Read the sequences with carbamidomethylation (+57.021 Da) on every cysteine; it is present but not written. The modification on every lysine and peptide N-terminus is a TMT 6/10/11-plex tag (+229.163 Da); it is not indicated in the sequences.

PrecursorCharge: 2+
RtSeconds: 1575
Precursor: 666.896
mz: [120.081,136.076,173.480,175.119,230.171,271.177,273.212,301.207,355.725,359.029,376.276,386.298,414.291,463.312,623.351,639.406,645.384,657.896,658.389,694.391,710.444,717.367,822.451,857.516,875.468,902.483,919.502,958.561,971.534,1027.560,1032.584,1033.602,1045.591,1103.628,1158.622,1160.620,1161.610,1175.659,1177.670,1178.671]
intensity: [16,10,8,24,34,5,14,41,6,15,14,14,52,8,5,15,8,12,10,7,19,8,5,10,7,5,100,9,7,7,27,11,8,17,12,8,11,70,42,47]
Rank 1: ALPQAFTSLR (confidence 99%)
Chemical formula: C58[13C]4H102N15[15N]O16
Calculated monoisotopic mass: 1331.7764 Da
Matched intensity: 58%
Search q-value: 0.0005
Neutral mass: 1331.777 Da
Order not fixed by the main ion series: none
Fragment annotation:
y1	175.119
y5	623.351
y6	694.391
y7	822.451
y8	919.502
y9	1032.584
b1	301.207
b2	414.291
b4	639.406
b5	710.444
b6	857.516
b7	958.561
b8	1045.591
y2-NH3	271.177
y8-NH3	902.483
a1	273.212
a2	386.298
precursor-H2O 2+	657.896
precursor-NH3 2+	658.389
F immonium	120.081
whole tag	230.171

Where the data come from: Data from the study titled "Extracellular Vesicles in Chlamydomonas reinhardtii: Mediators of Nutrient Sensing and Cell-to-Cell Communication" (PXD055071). Origin (species): Chlamydomonas reinhardtii. Sample details: material: extracellular vesicles from culture medium. Digestion protease: trypsin. Recorded with HCD fragmentation (instrument: Orbitrap Fusion).